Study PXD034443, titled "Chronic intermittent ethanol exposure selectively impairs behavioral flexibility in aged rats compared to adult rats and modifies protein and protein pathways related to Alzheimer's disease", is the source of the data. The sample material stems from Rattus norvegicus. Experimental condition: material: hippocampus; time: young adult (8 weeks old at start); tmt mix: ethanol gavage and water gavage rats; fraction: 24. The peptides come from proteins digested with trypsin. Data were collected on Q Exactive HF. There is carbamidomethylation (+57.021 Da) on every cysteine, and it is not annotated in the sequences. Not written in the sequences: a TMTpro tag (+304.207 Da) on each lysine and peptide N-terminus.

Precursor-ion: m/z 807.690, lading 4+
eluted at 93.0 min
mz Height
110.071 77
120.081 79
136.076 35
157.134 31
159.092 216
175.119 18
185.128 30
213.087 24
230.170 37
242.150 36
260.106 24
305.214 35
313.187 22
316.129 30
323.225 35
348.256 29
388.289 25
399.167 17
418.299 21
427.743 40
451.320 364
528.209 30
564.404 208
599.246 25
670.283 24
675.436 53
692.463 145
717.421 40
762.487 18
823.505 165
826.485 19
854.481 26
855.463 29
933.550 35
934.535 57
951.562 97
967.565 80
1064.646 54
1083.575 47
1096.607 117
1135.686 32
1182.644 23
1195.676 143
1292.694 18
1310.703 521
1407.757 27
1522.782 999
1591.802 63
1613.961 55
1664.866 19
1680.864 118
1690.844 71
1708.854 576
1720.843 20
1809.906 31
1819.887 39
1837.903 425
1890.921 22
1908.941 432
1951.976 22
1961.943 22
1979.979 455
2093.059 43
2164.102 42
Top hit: QVGQHIEVDPDWEAAIAIQMQLK, probability 99%
Modifications: only the fixed ones | Elemental formula: C132[13C]14H233N33[15N]4O42S | Calculated monoisotopic mass: 3226.7306 Da | Bond coverage: 19 of 22 | Order taken from the database: Q1-Q4
Peak assignments:
110.07  imm. H
157.13  int(AI-CO)
159.09  imm. W
185.13  int(AI)
213.09  int(DP)
242.15  int(IQ)
260.11  int(QM)
305.21  intact tag
313.19  int(AIQ)
316.13  int(WE)
399.17  int(PDW)
427.74  b5++
451.32  y1
528.21  int(PDWE)
564.40  y2
599.25  int(PDWEA)
670.28  int(PDWEAA)
675.44  y3-NH3
692.46  y3
717.42  b4
823.51  y4
826.49  a5
854.48  b5
934.54  y5-NH3
951.56  y5
967.57  b6
1064.65  y6
1096.61  b7
1135.69  y7
1195.68  b8
1292.69  b9-H2O
1310.70  b9
1407.76  b10
1522.78  b11
1680.86  a12
1690.84  b12-H2O
1708.85  b12
1809.91  a13
1819.89  b13-H2O
1837.90  b13
1890.92  b14-H2O
1908.94  b14
1951.98  a15
1979.98  b15
2093.06  b16
2164.10  b17